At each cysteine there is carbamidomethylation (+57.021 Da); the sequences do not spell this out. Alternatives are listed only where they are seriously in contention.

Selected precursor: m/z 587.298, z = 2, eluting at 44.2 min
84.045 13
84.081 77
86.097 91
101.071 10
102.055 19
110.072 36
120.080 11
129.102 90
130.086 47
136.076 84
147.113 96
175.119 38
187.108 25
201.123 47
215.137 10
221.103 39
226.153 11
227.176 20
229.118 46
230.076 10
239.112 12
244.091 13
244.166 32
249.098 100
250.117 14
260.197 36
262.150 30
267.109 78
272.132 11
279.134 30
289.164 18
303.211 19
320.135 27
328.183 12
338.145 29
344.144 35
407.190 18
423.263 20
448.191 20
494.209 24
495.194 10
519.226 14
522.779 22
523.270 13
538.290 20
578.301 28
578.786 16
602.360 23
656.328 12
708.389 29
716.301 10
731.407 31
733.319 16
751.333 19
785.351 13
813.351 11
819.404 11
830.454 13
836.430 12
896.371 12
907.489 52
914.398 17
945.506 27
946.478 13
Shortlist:
1. EHAQAVDYIK, 99%
Modified residues: none | Molecular formula: C52H80N14O17 | Calculated mass: 1172.5826 Da | Matched intensity: 61% | Cleavages seen: 8 of 9 | Species: Homo sapiens | Order not shown by the fragments: A5-V6
Peak identities:
84.05 imm(E-H2O)
84.08 imm(K-NH3)
86.10 imm(L/I)
101.07 imm(Q)
102.06 a(1)
110.07 imm(H)
129.10 y(1)-H2O
130.09 y(1)-NH3
136.08 imm(Y)
147.11 y(1)
239.11 a(2)
249.10 b(2)-H2O
260.20 y(2)
267.11 b(2)
320.14 b(3)-H2O
338.15 b(3)
423.26 y(3)
448.19 b(4)-H2O
519.23 b(5)-H2O
522.78 y(9)^2
538.29 y(4)
578.30 precursor-H2O^2
578.79 precursor-NH3^2
708.39 y(6)
733.32 b(7)-H2O
751.33 b(7)
907.49 y(8)
914.40 b(8)

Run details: organism=Homo sapiens. Sample conditions: material: peripheral blood mononuclear cell nuclear extract; treatment: none (nuclear proteome); extract: nuclear extract, FASP digest; method: label-free, SAX fractionation; fraction: SAX pH 8. These are HCD spectra.